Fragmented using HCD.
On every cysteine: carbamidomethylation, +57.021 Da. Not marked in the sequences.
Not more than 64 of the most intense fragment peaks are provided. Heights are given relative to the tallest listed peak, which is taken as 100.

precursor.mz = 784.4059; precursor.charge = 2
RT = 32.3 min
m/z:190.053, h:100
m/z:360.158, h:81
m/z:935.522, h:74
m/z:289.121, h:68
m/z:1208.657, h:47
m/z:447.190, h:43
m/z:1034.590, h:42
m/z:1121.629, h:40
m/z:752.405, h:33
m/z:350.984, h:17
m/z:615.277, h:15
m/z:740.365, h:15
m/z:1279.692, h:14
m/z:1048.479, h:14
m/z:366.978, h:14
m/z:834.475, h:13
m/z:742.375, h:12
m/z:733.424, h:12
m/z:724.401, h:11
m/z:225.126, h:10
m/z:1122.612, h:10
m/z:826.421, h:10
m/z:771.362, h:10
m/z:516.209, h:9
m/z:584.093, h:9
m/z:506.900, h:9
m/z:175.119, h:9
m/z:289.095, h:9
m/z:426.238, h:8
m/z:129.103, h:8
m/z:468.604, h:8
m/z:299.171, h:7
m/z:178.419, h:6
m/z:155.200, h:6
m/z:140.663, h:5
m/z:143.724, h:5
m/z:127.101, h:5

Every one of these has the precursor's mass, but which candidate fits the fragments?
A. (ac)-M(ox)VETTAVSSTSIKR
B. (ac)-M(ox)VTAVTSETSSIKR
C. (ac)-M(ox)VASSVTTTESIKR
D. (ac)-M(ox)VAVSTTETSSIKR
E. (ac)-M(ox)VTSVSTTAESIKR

Candidate C, (ac)-M(ox)VASSVTTTESIKR.

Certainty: near certain
Fragment ions: y1 = 175.119, b1 = 190.053, b2-CH4SO = 225.126, b2 = 289.121, b3 = 360.158, b4 = 447.190, b5-H2O = 516.209, b6-H2O = 615.277, y6 = 733.424, parent-CH4SO^2+ = 752.405, y7 = 834.475, y8 = 935.522, y9 = 1034.590, y10 = 1121.629, y11 = 1208.657, y12 = 1279.692